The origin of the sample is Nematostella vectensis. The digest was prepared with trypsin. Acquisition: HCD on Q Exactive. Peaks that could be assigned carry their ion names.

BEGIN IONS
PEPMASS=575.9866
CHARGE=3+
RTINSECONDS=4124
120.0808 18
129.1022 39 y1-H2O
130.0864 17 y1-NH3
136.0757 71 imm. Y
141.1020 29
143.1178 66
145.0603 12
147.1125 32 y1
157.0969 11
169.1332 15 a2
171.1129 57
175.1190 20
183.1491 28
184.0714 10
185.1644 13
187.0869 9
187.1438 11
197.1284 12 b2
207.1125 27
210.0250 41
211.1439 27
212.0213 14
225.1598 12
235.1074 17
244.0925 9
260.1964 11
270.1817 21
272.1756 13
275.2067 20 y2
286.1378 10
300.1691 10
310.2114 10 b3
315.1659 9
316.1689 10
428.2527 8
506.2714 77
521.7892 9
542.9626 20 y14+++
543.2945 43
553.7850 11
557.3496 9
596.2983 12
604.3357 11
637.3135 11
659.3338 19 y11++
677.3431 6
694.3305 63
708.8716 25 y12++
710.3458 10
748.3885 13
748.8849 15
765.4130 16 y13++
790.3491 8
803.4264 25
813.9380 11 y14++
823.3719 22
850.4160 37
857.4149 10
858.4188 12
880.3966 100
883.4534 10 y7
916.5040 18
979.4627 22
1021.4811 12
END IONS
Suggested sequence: VPLVGLYTSYDKDKK
Certainty: 99%
Mods: none; Molecular formula: C80H128N18O24; Error: +1.8 ppm; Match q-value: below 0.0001